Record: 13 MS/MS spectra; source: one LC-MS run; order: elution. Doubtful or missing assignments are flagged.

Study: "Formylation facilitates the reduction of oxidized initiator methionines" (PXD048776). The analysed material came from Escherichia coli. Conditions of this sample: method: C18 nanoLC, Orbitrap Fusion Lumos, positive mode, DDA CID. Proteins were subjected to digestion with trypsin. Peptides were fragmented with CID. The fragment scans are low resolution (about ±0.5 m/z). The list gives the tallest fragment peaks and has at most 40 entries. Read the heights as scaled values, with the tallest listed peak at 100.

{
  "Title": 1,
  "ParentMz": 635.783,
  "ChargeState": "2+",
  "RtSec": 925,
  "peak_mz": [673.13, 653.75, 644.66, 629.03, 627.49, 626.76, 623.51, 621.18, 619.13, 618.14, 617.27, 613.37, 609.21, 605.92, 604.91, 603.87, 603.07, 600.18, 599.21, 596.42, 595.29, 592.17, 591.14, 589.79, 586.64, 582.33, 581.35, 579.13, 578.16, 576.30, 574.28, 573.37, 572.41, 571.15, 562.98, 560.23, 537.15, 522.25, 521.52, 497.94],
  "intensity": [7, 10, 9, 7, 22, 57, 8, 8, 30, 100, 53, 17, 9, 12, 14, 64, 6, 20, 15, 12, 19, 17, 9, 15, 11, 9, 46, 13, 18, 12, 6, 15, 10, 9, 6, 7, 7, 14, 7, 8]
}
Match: M[Oxidation]EGNNQPTAHR
Probability: 30%
Other possibilities: nothing close
Measured neutral mass: 1269.551 Da
Peak annotations:
581.35	y5
673.13	b6-17
626.76	p-18^2
582.33	y5 M+1

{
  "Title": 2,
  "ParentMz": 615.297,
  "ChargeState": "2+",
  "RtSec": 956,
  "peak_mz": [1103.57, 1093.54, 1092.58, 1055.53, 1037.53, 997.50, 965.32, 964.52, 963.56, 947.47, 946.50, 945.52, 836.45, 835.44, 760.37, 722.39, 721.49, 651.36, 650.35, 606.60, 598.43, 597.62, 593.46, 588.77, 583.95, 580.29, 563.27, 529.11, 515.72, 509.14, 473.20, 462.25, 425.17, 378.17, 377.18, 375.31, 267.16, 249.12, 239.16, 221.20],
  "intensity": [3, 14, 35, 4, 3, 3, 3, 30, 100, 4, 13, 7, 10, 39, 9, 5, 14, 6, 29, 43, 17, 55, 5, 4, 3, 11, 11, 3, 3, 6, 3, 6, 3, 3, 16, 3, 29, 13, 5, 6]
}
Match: HEQNASTSTVR
Probability: 99%
Other possibilities: nothing close
Monoisotopic mass: 1228.5796 Da | Measured neutral mass: 1228.579 Da | Peptide ends: one end was not made by the enzyme
Peak annotations:
375.31	y3
462.25	y4
650.35	y6
721.49	y7
835.44	y8
963.56	y9
1092.58	y10
267.16	b2
509.14	b4
580.29	b5
1055.53	b10
945.52	y9-18
946.50	y9-17
249.12	b2-18
377.18	b3-18
1037.53	b10-18
239.16	a2
563.27	y5 or b5-17
606.60	p-18^2
651.36	y6 M+1
722.39	y7 M+1
836.45	y8 M+1
947.47	y9-17 M+1
964.52	y9 M+1
1093.54	y10 M+1

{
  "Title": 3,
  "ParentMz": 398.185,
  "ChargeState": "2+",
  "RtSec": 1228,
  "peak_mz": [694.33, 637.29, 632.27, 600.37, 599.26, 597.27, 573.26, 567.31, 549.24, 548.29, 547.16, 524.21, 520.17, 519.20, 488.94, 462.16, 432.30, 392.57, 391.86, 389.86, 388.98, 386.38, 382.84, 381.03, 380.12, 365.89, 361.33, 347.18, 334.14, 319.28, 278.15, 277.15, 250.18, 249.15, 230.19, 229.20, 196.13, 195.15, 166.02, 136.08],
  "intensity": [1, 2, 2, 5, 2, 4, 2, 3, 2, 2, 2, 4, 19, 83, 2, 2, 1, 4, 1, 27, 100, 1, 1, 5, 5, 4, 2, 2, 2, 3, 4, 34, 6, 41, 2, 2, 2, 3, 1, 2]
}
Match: unassigned
Measured neutral mass: 794.355 Da

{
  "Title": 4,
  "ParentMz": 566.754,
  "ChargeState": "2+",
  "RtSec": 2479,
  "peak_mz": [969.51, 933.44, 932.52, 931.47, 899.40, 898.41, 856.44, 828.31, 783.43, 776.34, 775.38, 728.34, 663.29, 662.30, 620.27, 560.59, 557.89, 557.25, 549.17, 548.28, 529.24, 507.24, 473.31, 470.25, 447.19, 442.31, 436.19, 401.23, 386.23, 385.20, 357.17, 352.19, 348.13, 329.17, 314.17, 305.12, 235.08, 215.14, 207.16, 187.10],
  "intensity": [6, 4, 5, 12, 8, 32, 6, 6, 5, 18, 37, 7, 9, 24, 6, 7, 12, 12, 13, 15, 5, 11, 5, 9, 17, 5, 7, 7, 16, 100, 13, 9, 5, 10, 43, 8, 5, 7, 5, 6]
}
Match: YADM[Dioxidation]LAMSAK
Probability: 40%
Other possibilities: nothing close
Measured neutral mass: 1131.493 Da
Peak annotations:
305.12	y3
436.19	y4
507.24	y5
620.27	y6
783.43	y7
898.41	y8
969.51	y9
235.08	b2
828.31	b7
207.16	a2
557.89	p-18^2
899.40	y8 M+1

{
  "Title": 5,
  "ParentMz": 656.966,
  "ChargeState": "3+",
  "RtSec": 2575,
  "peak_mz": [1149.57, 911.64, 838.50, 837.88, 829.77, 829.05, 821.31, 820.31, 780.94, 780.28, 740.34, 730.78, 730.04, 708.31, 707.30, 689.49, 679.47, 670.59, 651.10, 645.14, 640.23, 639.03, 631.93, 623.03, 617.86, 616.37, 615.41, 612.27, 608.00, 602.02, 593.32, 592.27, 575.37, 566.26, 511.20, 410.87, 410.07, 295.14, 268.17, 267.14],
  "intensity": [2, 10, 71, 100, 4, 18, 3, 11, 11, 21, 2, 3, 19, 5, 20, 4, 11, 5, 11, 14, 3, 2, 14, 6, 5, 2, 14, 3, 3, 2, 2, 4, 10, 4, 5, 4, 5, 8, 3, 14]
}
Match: no confident match
Measured neutral mass: 1967.876 Da

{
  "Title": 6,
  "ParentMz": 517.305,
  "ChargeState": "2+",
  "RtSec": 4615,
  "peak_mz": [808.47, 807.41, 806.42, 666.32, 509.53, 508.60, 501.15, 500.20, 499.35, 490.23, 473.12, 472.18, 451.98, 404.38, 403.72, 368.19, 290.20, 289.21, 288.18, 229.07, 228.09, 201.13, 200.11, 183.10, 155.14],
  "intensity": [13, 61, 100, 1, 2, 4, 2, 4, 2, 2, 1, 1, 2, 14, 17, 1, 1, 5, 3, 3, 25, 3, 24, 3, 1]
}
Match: NIPVELHVL
Probability: 45%
Other possibilities: nothing close
Measured neutral mass: 1032.595 Da
Peak annotations:
368.19	y3
806.42	y7
403.72	y7^2
228.09	b2
666.32	b6
200.11	a2
807.41	y7 M+1

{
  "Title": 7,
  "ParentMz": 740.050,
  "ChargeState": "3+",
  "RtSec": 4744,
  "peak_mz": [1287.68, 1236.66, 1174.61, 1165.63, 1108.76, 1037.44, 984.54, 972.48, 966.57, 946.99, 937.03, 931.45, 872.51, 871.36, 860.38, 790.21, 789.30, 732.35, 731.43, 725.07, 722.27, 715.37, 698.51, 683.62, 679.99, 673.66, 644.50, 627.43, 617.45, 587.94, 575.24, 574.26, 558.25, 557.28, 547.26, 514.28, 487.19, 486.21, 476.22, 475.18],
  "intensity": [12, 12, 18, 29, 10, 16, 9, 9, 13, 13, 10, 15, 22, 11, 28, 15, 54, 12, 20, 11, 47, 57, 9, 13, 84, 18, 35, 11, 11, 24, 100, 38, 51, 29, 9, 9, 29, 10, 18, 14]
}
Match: VILSQQM[Dioxidation]ASAIIAAGQEEAQK
Probability: 35%
Other possibilities: nothing close
Measured neutral mass: 2217.128 Da
Peak annotations:
475.18	y4
732.35	y6
789.30	y7
860.38	y8
931.45	y9
946.99	y18^2
1174.61	b11
587.94	b11^2
1287.68	b12
644.50	b12^2
679.99	b13^2
715.37	b14^2
872.51	b17^2
937.03	b18^2
972.48	b9-18 or b19^2
790.21	y7 M+1

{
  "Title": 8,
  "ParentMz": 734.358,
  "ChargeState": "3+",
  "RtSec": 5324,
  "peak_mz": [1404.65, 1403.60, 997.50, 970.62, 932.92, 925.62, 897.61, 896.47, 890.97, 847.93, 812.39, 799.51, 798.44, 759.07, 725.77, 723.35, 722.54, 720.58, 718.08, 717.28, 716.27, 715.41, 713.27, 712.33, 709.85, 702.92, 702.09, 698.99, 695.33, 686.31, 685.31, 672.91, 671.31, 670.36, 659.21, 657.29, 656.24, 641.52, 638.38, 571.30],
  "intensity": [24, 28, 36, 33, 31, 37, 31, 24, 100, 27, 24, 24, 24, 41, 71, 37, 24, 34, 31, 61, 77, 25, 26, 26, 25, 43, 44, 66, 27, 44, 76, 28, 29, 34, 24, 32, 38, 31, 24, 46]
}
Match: VYPEVDDDIDIEINPADLR
Probability: 90%
Other possibilities: nothing close
Monoisotopic mass: 2200.0536 Da | Measured neutral mass: 2200.052 Da | Peptide ends: one end was not made by the enzyme
Peak annotations:
571.30	y5
685.31	y6
798.44	y7
1403.60	b12
702.09	b12^2
759.07	b13^2
847.93	y15-18^2
890.97	b16-18^2
686.31	y6 M+1
1404.65	b12 M+1

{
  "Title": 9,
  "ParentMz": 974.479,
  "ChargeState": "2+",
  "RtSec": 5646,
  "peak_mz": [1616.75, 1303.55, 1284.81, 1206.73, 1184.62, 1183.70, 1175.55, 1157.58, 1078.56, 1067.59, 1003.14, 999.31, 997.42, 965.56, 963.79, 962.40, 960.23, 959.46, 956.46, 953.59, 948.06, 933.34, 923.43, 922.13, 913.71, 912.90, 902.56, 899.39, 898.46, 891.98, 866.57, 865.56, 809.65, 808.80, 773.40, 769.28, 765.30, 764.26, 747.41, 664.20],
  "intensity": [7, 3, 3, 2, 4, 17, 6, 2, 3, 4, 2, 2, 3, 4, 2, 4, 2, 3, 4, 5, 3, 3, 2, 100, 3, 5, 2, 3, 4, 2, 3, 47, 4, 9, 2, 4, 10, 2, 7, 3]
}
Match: GFSGEDATPALEGADVVLIS
Probability: 90%
Other possibilities: nothing close
Monoisotopic mass: 1946.9473 Da | Measured neutral mass: 1946.943 Da | Peptide ends: one end was not made by the enzyme
Peak annotations:
773.40	y8
902.56	y9
1183.70	y12
1284.81	y13
664.20	b7
765.30	b8
933.34	b10
1175.55	b12
1303.55	b14
1616.75	b17
747.41	b8-18
1157.58	b12-18
965.56	p-18^2
1184.62	y12 M+1

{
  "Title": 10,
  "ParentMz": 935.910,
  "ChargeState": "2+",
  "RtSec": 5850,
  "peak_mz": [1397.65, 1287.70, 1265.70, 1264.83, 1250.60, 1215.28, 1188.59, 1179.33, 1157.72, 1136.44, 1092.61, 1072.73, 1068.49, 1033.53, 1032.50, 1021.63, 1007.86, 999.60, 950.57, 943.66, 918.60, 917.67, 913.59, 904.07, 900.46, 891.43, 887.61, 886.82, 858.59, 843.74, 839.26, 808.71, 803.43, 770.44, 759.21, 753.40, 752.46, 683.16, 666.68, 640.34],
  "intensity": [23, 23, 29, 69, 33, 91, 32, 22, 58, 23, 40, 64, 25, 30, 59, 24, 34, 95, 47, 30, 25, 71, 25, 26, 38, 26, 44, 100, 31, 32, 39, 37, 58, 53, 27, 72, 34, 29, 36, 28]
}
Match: ADSEAM[Oxidation]NDAFWDELLK
Probability: 90%
Other possibilities: nothing close
Monoisotopic mass: 1869.8091 Da | Measured neutral mass: 1869.805 Da | Peptide ends: one end was not made by the enzyme
Peak annotations:
803.43	y6
950.57	y7
1021.63	y8
1136.44	y9
1250.60	y10
1397.65	y11
900.46	y15^2
1068.49	b10
891.43	y15-18^2

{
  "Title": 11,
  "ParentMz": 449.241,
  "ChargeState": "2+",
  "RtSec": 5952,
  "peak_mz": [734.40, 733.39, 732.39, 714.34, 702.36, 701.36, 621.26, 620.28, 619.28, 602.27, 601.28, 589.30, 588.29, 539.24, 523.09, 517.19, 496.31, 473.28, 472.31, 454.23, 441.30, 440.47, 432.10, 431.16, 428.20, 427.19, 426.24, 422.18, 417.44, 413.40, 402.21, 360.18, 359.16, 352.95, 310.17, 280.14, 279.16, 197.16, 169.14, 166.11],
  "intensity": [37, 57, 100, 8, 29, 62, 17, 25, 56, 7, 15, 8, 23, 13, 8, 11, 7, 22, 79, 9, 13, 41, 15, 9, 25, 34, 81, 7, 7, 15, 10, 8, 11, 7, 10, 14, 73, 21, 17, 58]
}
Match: TGSLIM[Oxidation]IF
Probability: 99%
Other possibilities: nothing close
Monoisotopic mass: 896.4677 Da | Measured neutral mass: 896.467 Da | Peptide ends: one end was not made by the enzyme
Peak annotations:
166.11	y1
279.16	y2
426.24	y3
539.24	y4
359.16	b4
472.31	b5
619.28	b6
732.39	b7
454.23	b5-18
601.28	b6-18
714.34	b7-18
440.47	p-18^2
473.28	b5 M+1
602.27	b6-18 M+1
620.28	b6 M+1
733.39	b7 M+1

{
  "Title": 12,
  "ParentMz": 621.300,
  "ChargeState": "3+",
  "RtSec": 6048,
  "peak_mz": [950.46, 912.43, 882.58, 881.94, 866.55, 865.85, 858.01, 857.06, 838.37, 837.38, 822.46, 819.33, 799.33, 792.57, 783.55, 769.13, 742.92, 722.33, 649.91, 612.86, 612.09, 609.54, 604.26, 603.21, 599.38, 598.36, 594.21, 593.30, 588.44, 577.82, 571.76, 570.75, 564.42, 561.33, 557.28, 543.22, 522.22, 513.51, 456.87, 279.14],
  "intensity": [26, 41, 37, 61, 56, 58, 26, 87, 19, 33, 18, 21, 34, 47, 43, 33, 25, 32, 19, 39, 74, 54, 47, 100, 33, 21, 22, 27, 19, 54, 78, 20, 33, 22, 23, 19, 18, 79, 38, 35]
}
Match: AEAGDVANAILDGTDAVM[Oxidation]L
Probability: 90%
Other possibilities: nothing close
Monoisotopic mass: 1860.8775 Da | Measured neutral mass: 1860.878 Da | Peptide ends: one end was not made by the enzyme
Peak annotations:
279.14	y2
564.42	y5
722.33	y7
837.38	y8
950.46	y9
543.22	b6
799.33	b9
912.43	b10
456.87	b10^2
513.51	b11^2
570.75	b12^2
599.38	b13^2
649.91	b14^2
742.92	b16^2
792.57	b17^2
865.85	b18^2
819.33	y8-18
783.55	b17-18^2
857.06	b18-18^2
838.37	y8 M+1

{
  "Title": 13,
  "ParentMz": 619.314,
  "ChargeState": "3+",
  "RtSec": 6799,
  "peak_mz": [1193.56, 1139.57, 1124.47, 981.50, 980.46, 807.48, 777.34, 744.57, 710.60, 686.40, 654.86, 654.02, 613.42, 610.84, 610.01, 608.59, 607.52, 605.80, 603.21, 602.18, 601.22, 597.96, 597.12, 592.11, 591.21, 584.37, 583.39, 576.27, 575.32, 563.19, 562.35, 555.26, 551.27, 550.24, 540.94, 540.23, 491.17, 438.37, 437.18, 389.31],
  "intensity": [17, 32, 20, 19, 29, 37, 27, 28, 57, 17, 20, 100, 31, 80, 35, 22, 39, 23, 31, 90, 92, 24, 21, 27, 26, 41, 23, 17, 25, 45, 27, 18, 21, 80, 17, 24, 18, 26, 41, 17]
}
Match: VGVLSN[Deamidated]DFFVNLLDM[Oxidation]R
Probability: 85%
Other possibilities: nothing close
Monoisotopic mass: 1854.9186 Da | Measured neutral mass: 1854.920 Da
Peak annotations:
437.18	y3
550.24	y4
777.34	y6
389.31	y6^2
744.57	y12^2
686.40	b7
980.46	b9
491.17	b9^2
540.23	b10^2
1193.56	b11
597.12	b11^2
654.02	b12^2
710.60	b13^2
613.42	p-18^3
551.27	y4 M+1
981.50	b9 M+1